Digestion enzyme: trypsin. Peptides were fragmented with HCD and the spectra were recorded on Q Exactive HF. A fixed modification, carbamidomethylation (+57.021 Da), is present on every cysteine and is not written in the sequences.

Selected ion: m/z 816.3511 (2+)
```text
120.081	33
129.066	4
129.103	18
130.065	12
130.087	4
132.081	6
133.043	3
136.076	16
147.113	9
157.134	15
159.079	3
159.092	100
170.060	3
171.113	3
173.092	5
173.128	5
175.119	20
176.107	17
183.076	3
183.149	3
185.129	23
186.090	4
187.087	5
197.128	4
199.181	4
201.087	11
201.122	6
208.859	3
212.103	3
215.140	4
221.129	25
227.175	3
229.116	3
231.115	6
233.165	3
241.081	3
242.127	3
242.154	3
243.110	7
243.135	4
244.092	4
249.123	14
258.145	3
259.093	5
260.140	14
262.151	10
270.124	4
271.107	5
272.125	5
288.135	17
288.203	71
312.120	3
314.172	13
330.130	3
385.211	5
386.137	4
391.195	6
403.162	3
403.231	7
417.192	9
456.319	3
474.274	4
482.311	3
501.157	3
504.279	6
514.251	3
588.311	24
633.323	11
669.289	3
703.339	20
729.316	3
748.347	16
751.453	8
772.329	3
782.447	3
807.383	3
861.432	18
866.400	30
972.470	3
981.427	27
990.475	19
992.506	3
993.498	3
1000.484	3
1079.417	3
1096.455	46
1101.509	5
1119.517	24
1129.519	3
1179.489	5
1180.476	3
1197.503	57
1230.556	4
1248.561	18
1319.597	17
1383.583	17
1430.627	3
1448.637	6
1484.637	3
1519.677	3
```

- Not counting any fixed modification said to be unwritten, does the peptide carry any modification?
  Modifications to report: none.

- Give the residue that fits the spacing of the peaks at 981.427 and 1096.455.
  The gap equals 115.028 and corresponds to aspartate (D), which has a residue mass of 115.027.

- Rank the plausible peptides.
  FTWTDDYDNADIR (99%)

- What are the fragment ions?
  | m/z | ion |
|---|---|
| 175.119 | y1 |
| 288.203 | y2 |
| 403.231 | y3 |
| 588.311 | y5 |
| 703.339 | y6 |
| 866.400 | y7 |
| 981.427 | y8 |
| 1096.455 | y9 |
| 1197.503 | y10 |
| 1383.583 | y11 |
| 1484.637 | y12 |
| 249.123 | b2 |
| 1179.489 | y10-H2O |
| 1180.476 | y10-NH3 |
| 231.115 | b2-H2O |
| 417.192 | b3-H2O |
| 221.129 | a2 |
| 260.140 | internal-TW-CO |
| 270.124 | internal-TW-H2O |
| 288.135 | internal-TW |
| 403.162 | internal-WTD |
| 120.081 | F immonium |
| 136.076 | Y immonium |
| 159.092 | W immonium |
Likely interfering peptide: LAEAEEELDELESR (2+, m/z 816.89): b2 185.129, y2 262.151, b3 314.172, b4 385.211, y3 391.195, y4 504.279, b5 514.251, y5 633.323, y6 748.347, y7 861.432, y8 990.475, y9 1119.517, y10 1248.561, y11 1319.597, y12 1448.637, y13 1519.677